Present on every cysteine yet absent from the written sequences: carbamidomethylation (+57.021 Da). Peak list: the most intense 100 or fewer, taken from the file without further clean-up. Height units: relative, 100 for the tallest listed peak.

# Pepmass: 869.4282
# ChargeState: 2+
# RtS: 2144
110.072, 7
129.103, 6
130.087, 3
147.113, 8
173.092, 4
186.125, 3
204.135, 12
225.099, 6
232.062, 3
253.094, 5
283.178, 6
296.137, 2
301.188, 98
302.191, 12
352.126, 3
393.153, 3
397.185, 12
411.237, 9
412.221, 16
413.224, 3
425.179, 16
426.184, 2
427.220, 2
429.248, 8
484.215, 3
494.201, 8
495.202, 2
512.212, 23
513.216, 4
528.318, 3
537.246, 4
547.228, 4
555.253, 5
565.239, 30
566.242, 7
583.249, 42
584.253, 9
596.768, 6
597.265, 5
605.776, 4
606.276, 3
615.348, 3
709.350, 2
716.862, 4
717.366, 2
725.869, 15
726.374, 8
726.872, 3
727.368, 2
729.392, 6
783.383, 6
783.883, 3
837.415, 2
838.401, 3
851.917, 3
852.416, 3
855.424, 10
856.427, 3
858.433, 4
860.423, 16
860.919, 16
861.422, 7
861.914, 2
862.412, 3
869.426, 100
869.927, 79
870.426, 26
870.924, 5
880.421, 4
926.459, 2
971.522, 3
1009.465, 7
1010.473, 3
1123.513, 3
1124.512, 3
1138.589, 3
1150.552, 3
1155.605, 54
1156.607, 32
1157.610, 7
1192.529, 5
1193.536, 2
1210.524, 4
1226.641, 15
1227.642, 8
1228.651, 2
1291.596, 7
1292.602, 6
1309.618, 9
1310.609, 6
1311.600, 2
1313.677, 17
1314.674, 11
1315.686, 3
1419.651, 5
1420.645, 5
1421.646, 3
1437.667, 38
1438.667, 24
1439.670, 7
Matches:
1) TAN[Deamidated]HSAPSLENSVQPGK, 99%
Modified residues: deamidation on N3 | Theoretical neutral mass: 1736.8329 Da | Explained intensity: 94% | Protein: Glutathione hydrolase 7 (GGT7, Q9UJ14) | Protein positions: 521-537 | Precursor neutral mass: 1736.842 Da
Peak assignments: y1 at 147.113, y2 at 204.135, y3 at 301.188, y4 at 429.248, y5 at 528.318, y6 at 615.348, y7 at 729.392, y8 at 858.433, y9 at 971.522, y11 at 1155.605, y12 at 1226.641, y13 at 1313.677, y14(2+) at 725.869, y15(2+) at 783.383, b2 at 173.092, b4 at 425.179, b5 at 512.212, b6 at 583.249, b9 at 880.421, b10 at 1009.465, b11 at 1123.513, b12(2+) at 605.776, b13 at 1309.618, b14 at 1437.667, y1-H2O at 129.103, y1-NH3 at 130.087, y2-H2O at 186.125, y3-H2O at 283.178, y4-H2O at 411.237, y4-NH3 at 412.221, y11-NH3 at 1138.589, y14-H2O(2+) at 716.862, b5-H2O at 494.201, b6-H2O at 565.239, b9-H2O at 862.412, b12-H2O at 1192.529, b12-H2O(2+) at 596.768, b13-H2O at 1291.596, b14-H2O at 1419.651, a4 at 397.185, a5 at 484.215, a6 at 555.253, prec-H2O(2+) at 860.423, prec(2+) at 869.426, internal HS at 225.099, internal N[Deamidated]H at 253.094, internal HSA at 296.137, internal PSLE at 427.220, immonium H at 110.072, y3 13C at 302.191, y4-NH3 13C at 413.224, b4 13C at 426.184, b5-H2O 13C at 495.202, b5 13C at 513.216, b6-H2O 13C at 566.242, b6 13C at 584.253, b12-H2O(2+) 13C at 597.265, b12(2+) 13C at 606.276, y14-H2O(2+) 13C at 717.366, y14(2+) 13C at 726.374, y14(2+) 13C2 at 726.872, y14(2+) 13C3 at 727.368, y15(2+) 13C at 783.883, prec-H2O(2+) 13C at 860.919, prec-H2O(2+) 13C2 at 861.422, prec(2+) 13C at 869.927, prec(2+) 13C2 at 870.426, prec(2+) 13C3 at 870.924, b10 13C at 1010.473, b11 13C at 1124.512, y11 13C at 1156.607, y11 13C2 at 1157.610, b12-H2O 13C at 1193.536, y12 13C at 1227.642, y12 13C2 at 1228.651, b13-H2O 13C at 1292.602, y13 13C at 1314.674, y13 13C2 at 1315.686, b14-H2O 13C at 1420.645, b14-H2O 13C2 at 1421.646, b14 13C at 1438.667, b14 13C2 at 1439.670

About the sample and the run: Taxon: Homo sapiens. The proteins were cleaved with trypsin. The technique used to fragment the peptides was HCD.